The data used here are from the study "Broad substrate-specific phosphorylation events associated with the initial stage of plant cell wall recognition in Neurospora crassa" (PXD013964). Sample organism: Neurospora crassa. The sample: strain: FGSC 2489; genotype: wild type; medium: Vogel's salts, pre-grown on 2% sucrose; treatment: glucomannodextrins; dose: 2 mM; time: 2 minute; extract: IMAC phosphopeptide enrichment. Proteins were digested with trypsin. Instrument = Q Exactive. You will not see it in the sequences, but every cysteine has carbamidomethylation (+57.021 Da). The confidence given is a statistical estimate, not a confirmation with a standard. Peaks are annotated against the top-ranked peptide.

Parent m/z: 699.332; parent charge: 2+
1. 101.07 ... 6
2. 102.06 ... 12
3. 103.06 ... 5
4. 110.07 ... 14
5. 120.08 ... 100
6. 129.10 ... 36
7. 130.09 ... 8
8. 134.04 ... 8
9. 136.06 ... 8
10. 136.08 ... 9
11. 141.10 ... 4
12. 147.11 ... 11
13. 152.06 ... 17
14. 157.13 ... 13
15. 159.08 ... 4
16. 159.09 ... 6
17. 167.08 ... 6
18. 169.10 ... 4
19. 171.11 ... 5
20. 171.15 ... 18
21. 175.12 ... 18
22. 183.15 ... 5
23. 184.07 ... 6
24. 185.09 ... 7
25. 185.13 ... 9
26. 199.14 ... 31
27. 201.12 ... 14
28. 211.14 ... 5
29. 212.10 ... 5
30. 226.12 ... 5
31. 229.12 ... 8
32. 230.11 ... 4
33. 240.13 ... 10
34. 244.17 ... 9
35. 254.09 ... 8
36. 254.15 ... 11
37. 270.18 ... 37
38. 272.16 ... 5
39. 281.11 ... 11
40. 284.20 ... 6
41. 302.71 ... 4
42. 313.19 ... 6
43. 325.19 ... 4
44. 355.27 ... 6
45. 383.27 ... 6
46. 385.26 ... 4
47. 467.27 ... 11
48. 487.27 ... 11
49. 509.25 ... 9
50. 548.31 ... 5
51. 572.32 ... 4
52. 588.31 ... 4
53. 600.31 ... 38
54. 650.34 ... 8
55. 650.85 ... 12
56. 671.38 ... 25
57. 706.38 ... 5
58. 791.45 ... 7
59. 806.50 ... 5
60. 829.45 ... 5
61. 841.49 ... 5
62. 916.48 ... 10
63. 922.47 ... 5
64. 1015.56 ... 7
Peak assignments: 147.11 [y1], 244.17 [y2], 509.25 [b5], 129.10 [y1-H2O], 130.09 [y1-NH3], 313.19 [y3-H3PO4], 467.27 [y5-H3PO4], 791.45 [y8-H3PO4], 169.10 [b2-NH3], 650.34 [precursor-H3PO4²⁺], 110.07 [immonium H], 650.85 [precursor-H3PO4²⁺ iso1]
Candidate sequences: {"KGDHAPNIPGS[Phospho]PK": 0.90}
Matched intensity: 19% | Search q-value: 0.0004 | Taxon: Neurospora crassa